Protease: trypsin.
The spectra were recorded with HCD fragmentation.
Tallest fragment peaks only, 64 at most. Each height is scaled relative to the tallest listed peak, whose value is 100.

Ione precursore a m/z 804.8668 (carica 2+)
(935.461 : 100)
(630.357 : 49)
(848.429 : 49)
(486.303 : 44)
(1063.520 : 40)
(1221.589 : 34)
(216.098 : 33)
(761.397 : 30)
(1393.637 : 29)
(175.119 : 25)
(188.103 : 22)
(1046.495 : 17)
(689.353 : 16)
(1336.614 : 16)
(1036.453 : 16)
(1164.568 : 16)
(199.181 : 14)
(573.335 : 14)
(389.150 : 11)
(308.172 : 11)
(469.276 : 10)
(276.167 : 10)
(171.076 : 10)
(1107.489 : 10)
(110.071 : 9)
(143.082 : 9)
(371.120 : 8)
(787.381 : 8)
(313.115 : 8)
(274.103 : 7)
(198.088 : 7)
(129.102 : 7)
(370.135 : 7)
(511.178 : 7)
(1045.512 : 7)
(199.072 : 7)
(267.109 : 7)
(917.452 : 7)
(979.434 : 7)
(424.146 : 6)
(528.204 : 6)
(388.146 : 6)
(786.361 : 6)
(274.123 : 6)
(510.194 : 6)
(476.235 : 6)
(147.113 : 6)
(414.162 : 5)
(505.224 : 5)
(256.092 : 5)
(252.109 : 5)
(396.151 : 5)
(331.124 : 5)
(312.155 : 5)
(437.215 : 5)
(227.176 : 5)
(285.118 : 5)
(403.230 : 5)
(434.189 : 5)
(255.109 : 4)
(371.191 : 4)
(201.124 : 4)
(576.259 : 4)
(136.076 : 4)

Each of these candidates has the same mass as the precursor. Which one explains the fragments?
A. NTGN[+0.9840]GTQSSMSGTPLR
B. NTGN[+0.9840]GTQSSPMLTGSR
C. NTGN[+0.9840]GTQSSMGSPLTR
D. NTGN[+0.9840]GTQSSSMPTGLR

C fits best. b and y ions with a match: 13 for A, 11 for B, 15 for C and 11 for D.

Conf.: 99%
Ion assignments: y1 = 175.119 | y2 = 276.167 | y4 = 486.303 | y5 = 573.335 | y6 = 630.357 | y7 = 761.397 | y8 = 848.429 | y9 = 935.461 | y10 = 1063.520 | y11 = 1164.568 | y12 = 1221.589 | y13 = 1336.614 | y14 = 1393.637 | b2 = 216.098 | b4 = 388.146 | y4-NH3 = 469.276 | y9-H2O = 917.452 | y10-H2O = 1045.512 | y10-NH3 = 1046.495 | b2-H2O = 198.088 | b2-NH3 = 199.072 | b3-H2O = 255.109 | b3-NH3 = 256.092 | b4-H2O = 370.135 | b4-NH3 = 371.120 | b6-H2O = 528.204 | a2 = 188.103 | internal TGN[+0.9840] = 274.103 | internal TGN[+0.9840]G = 331.124